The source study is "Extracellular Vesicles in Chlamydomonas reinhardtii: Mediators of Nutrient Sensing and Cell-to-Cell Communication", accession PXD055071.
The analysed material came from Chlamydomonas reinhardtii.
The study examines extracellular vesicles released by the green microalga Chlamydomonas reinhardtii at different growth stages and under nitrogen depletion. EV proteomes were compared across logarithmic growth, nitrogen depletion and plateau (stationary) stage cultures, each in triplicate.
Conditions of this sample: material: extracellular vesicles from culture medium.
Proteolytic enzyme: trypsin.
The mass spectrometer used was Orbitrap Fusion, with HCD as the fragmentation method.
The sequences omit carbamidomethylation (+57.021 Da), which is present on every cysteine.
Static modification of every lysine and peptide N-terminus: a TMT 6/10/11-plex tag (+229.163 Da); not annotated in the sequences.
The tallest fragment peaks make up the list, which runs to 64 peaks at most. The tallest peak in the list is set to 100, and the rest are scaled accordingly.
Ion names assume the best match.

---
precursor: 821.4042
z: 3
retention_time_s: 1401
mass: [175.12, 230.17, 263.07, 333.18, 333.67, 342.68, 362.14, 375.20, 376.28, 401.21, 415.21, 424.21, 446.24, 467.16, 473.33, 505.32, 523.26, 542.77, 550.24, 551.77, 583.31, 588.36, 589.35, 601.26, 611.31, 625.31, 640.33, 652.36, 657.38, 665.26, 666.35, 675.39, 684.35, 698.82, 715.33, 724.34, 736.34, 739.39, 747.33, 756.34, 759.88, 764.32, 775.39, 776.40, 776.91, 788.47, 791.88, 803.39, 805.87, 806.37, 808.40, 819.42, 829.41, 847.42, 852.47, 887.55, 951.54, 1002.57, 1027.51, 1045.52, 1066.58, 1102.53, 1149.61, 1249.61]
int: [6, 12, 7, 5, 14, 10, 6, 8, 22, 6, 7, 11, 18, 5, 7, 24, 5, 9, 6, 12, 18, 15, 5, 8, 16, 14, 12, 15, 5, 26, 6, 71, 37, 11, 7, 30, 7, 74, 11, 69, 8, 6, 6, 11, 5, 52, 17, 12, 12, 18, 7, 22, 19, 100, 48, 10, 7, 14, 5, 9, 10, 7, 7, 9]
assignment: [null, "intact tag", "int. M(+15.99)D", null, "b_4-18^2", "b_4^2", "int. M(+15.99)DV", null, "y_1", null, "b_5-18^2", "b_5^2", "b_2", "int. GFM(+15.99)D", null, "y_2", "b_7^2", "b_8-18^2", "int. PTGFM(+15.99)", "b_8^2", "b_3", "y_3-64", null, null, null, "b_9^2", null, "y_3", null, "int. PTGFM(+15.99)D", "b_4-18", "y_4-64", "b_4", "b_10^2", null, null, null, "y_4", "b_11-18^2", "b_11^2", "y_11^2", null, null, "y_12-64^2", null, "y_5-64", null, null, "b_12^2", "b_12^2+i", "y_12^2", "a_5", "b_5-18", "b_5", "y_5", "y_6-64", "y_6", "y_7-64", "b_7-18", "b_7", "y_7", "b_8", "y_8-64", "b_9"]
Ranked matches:
- TDHTYPTGFM(+15.99)DVISM(+15.99)EK (very strong)
Modified residues: oxidation on M10 and oxidation on M15; Calculated monoisotopic mass: 2461.1911 Da; Mass error: -0.1 ppm; Bonds covered: 15 of 16; Source protein: 40S ribosomal protein S4 (CHLRE_06g308250v5, A8IMP6); Residues: 78-94; Observed mass: 2461.191 Da; Order taken from the database: T1-D2